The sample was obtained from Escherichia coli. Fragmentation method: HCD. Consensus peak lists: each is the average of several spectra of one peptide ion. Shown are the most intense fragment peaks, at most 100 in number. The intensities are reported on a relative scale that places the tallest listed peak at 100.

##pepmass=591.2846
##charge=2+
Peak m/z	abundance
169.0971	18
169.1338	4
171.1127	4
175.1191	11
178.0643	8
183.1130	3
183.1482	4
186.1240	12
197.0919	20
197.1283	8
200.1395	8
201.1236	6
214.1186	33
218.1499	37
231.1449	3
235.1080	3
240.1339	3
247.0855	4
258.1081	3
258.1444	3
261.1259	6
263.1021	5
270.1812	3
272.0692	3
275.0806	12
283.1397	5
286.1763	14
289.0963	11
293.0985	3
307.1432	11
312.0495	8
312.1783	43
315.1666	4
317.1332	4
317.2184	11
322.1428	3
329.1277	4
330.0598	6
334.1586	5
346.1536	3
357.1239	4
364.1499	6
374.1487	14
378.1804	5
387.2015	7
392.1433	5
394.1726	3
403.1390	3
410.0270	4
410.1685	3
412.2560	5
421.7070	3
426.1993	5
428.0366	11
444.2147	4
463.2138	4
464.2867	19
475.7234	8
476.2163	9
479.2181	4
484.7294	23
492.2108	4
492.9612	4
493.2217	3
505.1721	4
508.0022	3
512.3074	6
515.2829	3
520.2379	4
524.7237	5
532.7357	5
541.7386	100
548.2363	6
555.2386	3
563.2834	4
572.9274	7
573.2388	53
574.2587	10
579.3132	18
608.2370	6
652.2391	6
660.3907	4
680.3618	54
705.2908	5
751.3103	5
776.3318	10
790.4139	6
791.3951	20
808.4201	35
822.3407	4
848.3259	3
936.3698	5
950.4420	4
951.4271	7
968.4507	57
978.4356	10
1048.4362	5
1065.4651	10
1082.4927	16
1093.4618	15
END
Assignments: 218.1499 y2 +AK, 317.2184 y3 +V, 464.2867 y4 +F, 579.3132 y5 +D, 680.3618 y6 +T, 808.4201 y7 +Q, 968.4507 y8 +C(cam), 484.7294 y8(2+), 1082.4927 y9 +N, 214.1186 b2 +VN, 374.1487 b3 +C(cam), 200.1395 y2-H2O, 201.1236 y2-NH3, 790.4139 y7-H2O, 791.3951 y7-NH3, 950.4420 y8-H2O, 951.4271 y8-NH3, 475.7234 y8-H2O(2+), 476.2163 y8-NH3(2+), 1065.4651 y9-NH3, 197.0919 b2-NH3, 357.1239 b3-NH3, 848.3259 b7-NH3, 186.1240 a2, 346.1536 a3, 171.1127 VA internal, 235.1080 DF-CO internal, 247.0855 NC(cam)-CO internal, 263.1021 DF internal, 275.0806 NC(cam) internal, 289.0963 C(cam)Q internal, 364.1499 TDF internal, 403.1390 NC(cam)Q internal, 463.2138 TDFV internal, 492.2108 QTDF internal, 505.1721 C(cam)QTD internal
Peptide: VNC(cam)QTDFVAK
Estimated probability: 0.99
Alternatives: none found
Modifications: carbamidomethylation on C3; Intensity explained: 48%; Cleavages seen: 8 of 9; Protein: Elongation factor Ts (tsf, P0A6P1); Position in protein: 76-85; Order taken from the database: A9-K10